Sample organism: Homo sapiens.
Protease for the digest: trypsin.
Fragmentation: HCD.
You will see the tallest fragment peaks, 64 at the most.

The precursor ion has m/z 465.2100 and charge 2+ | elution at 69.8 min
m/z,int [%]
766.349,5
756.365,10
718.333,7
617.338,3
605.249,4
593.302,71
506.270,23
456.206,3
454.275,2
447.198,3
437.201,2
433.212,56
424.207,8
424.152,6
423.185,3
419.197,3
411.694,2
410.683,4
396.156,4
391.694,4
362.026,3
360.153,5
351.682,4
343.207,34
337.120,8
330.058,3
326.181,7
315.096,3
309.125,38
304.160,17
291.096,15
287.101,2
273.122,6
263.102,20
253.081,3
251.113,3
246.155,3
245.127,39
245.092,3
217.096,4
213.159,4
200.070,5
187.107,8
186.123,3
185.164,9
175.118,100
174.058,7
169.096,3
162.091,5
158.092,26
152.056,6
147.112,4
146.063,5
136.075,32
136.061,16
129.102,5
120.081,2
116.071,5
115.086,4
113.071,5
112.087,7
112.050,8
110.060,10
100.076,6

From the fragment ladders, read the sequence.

Taking the precursor at m/z 465.2100 with its charge of 2+, we get a neutral mass of 928.405 Da.

Beginning at water plus a proton (19.018), read the y ions from the C-terminus:
y1 175.118: +156.100 = R
y2 246.155: +71.037 = A
y3 343.207: +97.052 = P
y4 506.270: +163.063 = Y
y5 593.302: +87.032 = S
y6 756.365: +163.063 = Y
What remains between the final y ion and the whole peptide (MH+)? 173.05 = M with the terminal +42.01

b series (read from the N-terminus; start 1.007, a proton):
b1 174.058: +173.051 = M with the terminal +42.01
b2 337.120: +163.062 = Y
b3 424.152: +87.032 = S

Result: (ac)-MYSYPAR, 928.411 Da (calculated).

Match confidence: 99%
Assigned peaks:
112.087	immonium R-NH3
136.075	immonium Y
146.063	a1
158.092	y1-NH3
169.096	int. PA
174.058	b1
175.118	y1
245.127	y4-NH3²⁺
246.155	y2
309.125	a2
326.181	y3-NH3
337.120	b2
343.207	y3
396.156	a3
424.152	b3
456.206	precursor-H2O²⁺
506.270	y4
593.302	y5
756.365	y6